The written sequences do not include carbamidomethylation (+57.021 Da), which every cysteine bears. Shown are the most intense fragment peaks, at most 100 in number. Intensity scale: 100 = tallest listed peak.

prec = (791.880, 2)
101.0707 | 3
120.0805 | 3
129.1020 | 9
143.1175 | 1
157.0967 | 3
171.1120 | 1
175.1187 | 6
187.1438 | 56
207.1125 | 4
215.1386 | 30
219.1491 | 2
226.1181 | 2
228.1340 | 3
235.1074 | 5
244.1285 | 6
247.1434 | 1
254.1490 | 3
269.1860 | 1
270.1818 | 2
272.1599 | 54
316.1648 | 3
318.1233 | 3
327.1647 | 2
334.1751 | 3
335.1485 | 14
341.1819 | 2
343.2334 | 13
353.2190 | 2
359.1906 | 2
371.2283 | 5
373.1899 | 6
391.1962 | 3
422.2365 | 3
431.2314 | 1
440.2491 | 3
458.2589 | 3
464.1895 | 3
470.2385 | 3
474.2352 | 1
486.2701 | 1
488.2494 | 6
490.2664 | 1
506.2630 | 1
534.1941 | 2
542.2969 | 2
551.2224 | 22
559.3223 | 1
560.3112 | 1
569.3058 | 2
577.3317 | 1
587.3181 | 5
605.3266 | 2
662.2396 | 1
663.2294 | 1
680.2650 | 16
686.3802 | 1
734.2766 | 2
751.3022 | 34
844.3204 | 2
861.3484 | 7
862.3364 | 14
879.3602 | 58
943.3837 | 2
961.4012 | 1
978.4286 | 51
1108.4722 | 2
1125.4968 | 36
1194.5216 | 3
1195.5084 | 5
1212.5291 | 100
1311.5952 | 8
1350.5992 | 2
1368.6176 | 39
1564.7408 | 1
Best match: TLGVSFVQAESECR 99%
Elemental formula: C66H107N19O24S; Monoisotopic mass: 1581.7457 Da; Explained intensity: 94%
Peaks accounted for: 101.0707 (immonium Q), 120.0805 (immonium F), 129.1020 (int. GV-CO), 143.1175 (int. LG-CO), 157.0967 (int. GV), 171.1120 (int. LG), 175.1187 (y1), 187.1438 (a2), 207.1125 (int. SF-CO), 215.1386 (b2), 219.1491 (int. FV-CO), 226.1181 (int. GVS-H2O), 228.1340 (int. VQ), 235.1074 (int. SF), 244.1285 (int. GVS), 247.1434 (int. FV), 254.1490 (b3-H2O), 270.1818 (int. LGV), 272.1599 (b3), 316.1648 (int. VSF-H2O), 318.1233 (y2-NH3), 334.1751 (int. VSF), 335.1485 (y2), 343.2334 (a4), 353.2190 (b4-H2O), 371.2283 (b4), 391.1962 (int. GVSF), 440.2491 (b5-H2O), 458.2589 (b5), 464.1895 (y3), 534.1941 (y4-NH3), 551.2224 (y4), 577.3317 (a6), 587.3181 (b6-H2O), 605.3266 (b6), 680.2650 (y5), 686.3802 (b7-H2O), 734.2766 (y6-NH3), 751.3022 (y6), 861.3484 (y7-H2O), 862.3364 (y7-NH3), 879.3602 (y7), 961.4012 (y8-NH3), 978.4286 (y8), 1108.4722 (y9-NH3), 1125.4968 (y9), 1194.5216 (y10-H2O), 1195.5084 (y10-NH3), 1212.5291 (y10), 1311.5952 (y11), 1350.5992 (y12-H2O), 1368.6176 (y12)

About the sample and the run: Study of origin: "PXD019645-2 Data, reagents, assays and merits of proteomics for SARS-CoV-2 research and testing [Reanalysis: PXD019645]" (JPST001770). The digestion used trypsin. Instrument | Orbitrap Fusion Lumos.